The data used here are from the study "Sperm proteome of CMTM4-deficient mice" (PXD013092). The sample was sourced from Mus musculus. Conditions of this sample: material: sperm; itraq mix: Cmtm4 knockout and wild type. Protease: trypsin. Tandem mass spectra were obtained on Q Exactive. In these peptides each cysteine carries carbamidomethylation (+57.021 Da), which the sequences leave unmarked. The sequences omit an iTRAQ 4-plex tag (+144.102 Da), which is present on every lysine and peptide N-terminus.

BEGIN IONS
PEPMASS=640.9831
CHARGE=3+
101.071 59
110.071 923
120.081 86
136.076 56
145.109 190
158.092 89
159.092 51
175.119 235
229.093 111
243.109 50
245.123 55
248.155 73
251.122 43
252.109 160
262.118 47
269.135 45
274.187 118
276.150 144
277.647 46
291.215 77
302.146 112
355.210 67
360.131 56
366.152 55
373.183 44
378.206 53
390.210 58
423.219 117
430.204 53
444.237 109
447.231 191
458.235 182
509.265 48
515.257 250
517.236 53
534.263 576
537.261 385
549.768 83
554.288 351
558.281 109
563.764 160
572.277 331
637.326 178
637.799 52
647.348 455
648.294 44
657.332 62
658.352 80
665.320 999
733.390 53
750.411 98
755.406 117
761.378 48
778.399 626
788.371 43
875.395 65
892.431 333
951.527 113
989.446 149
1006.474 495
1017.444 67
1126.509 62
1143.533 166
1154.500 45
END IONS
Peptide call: MFNQLHNNMLSGAGSR
Estimated probability: 99%
Mass error: +3.0 ppm
Explained intensity: 80%
Protein's organism: Mus musculus
Marked peaks: 665.320 = b4, 110.071 = imm. H, 778.399 = b5, 534.263 = y6, 1006.474 = y10, 647.348 = y7, 537.261 = b3, 892.431 = y9, 572.277 = b8 2+, 515.257 = b7 2+, 175.119 = y1, 447.231 = y5, 145.109 = tag ion, 458.235 = b6 2+, 637.326 = a4, 563.764 = b8-NH3 2+, 252.109 = int(HN), 989.446 = y10-NH3, 276.150 = b1, 423.219 = b2, 302.146 = y3-NH3, 229.093 = int(NN), 750.411 = a5, 158.092 = y1-NH3, 120.081 = imm. F, 248.155 = a1, 101.071 = imm. Q, 390.210 = y4, 360.131 = int(NNM), 366.152 = int(HNN), 245.123 = y2-NH3, 430.204 = y5-NH3, 517.236 = y6-NH3, 637.799 = b9 2+, 243.109 = int(NQ), 509.265 = a3, 761.378 = b5-NH3, 262.118 = int(FN), 373.183 = y4-NH3, 648.294 = b4-NH3